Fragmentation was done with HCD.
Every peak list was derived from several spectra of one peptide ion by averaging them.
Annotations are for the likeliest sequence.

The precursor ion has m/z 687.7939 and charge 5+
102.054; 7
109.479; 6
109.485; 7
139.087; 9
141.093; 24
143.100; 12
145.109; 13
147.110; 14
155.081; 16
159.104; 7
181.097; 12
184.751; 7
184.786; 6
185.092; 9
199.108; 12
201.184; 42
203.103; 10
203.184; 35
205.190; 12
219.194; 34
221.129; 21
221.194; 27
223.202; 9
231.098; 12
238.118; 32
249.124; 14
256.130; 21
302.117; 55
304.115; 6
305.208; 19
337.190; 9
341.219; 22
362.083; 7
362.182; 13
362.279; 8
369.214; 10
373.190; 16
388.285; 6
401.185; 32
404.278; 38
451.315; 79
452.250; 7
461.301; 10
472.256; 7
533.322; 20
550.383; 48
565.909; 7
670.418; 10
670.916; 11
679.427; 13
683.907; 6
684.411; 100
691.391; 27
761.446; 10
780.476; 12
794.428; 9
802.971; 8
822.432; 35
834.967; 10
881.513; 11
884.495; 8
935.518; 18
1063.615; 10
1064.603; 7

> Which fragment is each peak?
y1 +K[iTRAQ8plex] at 451.315; y2 +V at 550.383; y3 +E at 679.427; y4 +T at 780.476; y5 +T at 881.513; b1 +[iTRAQ8plex]-V at 404.278; b2 +E at 533.322; b4 +TG at 691.391; b5 +M at 822.432; b6 +I at 935.518; b7++ +K[iTRAQ8plex] at 684.411; b9++ +PG at 761.446; b10++ +M[Oxidation] at 834.967; b11++ +V at 884.495; a5 at 794.428; internal PTG-H2O at 238.118; internal PTG at 256.130; internal PGM[Oxidation] at 302.117; internal PTGL at 369.214; internal PGM[Oxidation]V at 401.185; immonium E at 102.054; tag ion at 305.208

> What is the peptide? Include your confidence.
[iTRAQ8plex]-VETGMIK[iTRAQ8plex]PGM[Oxidation]VVTFAPTGLTTEVK[iTRAQ8plex] (prob. 99%)